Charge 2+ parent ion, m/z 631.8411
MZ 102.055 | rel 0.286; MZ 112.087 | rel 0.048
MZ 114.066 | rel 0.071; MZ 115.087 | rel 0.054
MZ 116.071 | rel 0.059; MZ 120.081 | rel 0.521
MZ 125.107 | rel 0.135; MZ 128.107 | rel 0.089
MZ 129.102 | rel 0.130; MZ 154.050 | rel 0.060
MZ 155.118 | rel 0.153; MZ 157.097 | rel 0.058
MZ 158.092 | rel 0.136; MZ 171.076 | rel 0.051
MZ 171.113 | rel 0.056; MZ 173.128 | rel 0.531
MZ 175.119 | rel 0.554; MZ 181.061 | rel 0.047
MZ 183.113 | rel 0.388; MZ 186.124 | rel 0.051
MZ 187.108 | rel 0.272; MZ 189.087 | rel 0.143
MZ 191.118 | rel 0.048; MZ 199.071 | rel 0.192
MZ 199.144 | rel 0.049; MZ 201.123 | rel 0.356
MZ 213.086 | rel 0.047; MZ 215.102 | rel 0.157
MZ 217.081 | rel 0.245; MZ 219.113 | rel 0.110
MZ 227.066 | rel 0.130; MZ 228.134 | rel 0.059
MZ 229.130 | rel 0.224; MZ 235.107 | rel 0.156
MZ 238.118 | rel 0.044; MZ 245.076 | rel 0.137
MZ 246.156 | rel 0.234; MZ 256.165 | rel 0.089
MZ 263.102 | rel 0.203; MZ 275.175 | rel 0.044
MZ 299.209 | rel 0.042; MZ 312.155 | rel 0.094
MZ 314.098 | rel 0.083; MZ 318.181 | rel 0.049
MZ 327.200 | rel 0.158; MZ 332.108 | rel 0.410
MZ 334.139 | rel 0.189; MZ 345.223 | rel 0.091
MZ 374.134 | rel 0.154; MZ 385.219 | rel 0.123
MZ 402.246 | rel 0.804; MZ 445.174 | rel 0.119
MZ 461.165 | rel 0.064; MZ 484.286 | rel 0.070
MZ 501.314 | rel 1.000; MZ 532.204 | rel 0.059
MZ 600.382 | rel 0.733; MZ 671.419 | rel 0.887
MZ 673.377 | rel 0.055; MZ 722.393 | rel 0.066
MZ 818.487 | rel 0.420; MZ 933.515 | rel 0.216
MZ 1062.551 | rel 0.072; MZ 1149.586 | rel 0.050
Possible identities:
- LSEDFAVVGVAR, 99%
Modified residues: none; Precursor error: +0.8 ppm; Bond coverage: 11 of 11; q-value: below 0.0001; Observed mass: 1261.668 Da; Order not fixed by the main ion series: none
Annotation:
ion	m/z
y1	175.12
y2	246.16
y3	345.22
y4	402.25
y5	501.31
y6	600.38
y7	671.42
y8	818.49
y9	933.52
y10	1062.55
y11	1149.59
b2	201.12
y1-17	158.09
y2-17	229.13
y4-17	385.22
y5-17	484.29
b2-18	183.11
b3-18	312.16
a2	173.13
internal VG-28	129.10
internal VG	157.10
internal AV	171.11
internal SE-28	189.09
internal FA-28	191.12
internal SE-18	199.07
internal VV	199.14
internal SE	217.08
internal FA	219.11
internal ED-18	227.07
internal GVA	228.13
internal DF-28	235.11
internal ED	245.08
internal VVG	256.17
internal DF	263.10
internal SED-18	314.10
internal FAV	318.18
internal AVVG	327.20
internal SED	332.11
internal DFA	334.14
E immonium	102.06
R-17 immonium	112.09
F immonium	120.08

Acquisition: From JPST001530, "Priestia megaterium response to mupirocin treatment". Taxon: Priestia megaterium NBRC 15308 = ATCC 14581. Recorded for this sample: strain: NBRC 15308 (ATCC 14581). Proteins were cut into peptides with trypsin. Source instrument: Q Exactive.